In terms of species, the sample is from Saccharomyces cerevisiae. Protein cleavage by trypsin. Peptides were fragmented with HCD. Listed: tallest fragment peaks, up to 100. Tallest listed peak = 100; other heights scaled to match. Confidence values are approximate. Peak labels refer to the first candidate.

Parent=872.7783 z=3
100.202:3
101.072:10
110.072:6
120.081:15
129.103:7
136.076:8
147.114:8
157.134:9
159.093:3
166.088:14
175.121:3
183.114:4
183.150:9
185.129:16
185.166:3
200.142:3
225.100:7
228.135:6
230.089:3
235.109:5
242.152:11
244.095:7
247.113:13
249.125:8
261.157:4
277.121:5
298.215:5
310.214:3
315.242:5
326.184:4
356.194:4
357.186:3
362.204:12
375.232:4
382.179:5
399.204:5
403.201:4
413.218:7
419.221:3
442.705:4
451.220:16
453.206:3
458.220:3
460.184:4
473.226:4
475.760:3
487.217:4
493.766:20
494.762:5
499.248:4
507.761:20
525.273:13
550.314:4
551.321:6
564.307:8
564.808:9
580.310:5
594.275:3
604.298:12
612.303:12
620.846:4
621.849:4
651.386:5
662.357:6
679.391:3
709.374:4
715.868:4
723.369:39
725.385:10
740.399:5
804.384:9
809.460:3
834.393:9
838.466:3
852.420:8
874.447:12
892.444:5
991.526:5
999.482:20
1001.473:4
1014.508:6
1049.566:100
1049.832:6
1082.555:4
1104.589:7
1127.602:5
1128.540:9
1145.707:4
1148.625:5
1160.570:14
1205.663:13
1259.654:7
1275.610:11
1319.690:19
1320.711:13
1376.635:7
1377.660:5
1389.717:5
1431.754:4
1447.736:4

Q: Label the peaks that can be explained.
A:
* 723.369 = y7
* 999.482 = y9
* 507.761 = b9++
* 451.220 = b8++
* 120.081 = imm. F
* 247.113 = b2
* 525.273 = y5
* 362.204 = y4
* 874.447 = b15-NH3++
* 1275.610 = y11
* 804.384 = b7
* 1128.540 = y10
* 564.808 = b10++ 13C
* 834.393 = y8-H2O
* 852.420 = y8
* 136.076 = imm. Y
* 147.114 = y1
* 564.307 = b10++
* 1376.635 = y12
* 129.103 = y1-H2O
* 1014.508 = b9
* 662.357 = b12-H2O++
* 1127.602 = b10
* 499.248 = b9-NH3++
* 442.705 = b8-NH3++
* 183.114 = b2-CH4SO
* 620.846 = b11++
* 261.157 = y3

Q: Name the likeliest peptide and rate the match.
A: VM(+15.99)AM(+15.99)KPNPIILTFEFEPTYTGGK
Confidence: 99%
Likely also present: ALLQNGVPNILSSSGFK (2+), giving b2 185.129, b3 298.215, y6 612.303, y7 725.385, y8 838.466, y10 1049.566, y12 1205.663